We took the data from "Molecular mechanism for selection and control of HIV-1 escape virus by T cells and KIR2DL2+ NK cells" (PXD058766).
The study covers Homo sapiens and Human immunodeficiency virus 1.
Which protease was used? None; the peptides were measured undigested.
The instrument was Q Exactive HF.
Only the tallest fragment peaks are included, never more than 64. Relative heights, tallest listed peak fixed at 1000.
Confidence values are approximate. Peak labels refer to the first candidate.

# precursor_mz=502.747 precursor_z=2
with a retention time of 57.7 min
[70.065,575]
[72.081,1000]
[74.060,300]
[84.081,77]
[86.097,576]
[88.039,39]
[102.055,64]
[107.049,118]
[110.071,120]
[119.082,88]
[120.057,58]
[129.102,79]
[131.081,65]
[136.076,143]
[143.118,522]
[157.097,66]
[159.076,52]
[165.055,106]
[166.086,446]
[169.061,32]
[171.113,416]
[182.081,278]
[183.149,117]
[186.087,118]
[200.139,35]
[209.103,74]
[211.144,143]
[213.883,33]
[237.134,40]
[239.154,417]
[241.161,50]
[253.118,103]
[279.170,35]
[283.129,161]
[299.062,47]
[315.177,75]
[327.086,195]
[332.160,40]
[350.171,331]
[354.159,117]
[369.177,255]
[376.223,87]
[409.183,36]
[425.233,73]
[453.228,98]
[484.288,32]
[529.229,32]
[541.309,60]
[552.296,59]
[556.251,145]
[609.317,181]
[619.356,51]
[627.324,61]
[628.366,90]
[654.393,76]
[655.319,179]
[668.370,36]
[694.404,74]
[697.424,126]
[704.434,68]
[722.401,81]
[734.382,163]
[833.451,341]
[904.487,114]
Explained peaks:
ion	m/z
imm(P)	70.065
imm(V)	72.081
imm(E)	102.055
imm(H)	110.071
y(1)	166.086
b(2)	209.103
y(2)	253.118
y(3)-H2O	332.160
y(3)	350.171
b(4)	409.183
b(5)	556.251
a(6)	627.324
b(6)	655.319
First choice: HAAEFVPSF (firm, 99%)
Mods: none
Chemical formula: C48H65N11O13
Share of listed intensity explained: 32%
Bonds covered: 6 of 8
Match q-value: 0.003
Organism: Homo sapiens
Order taken from the database: H1-A2, A3-E4
Probable co-eluting peptide: VAVDRLPSF [z=2] - b(2) 171.113, b(5) 541.309, y(5) 619.356, b(6) 654.393, y(6) 734.382, y(7) 833.451, y(8) 904.487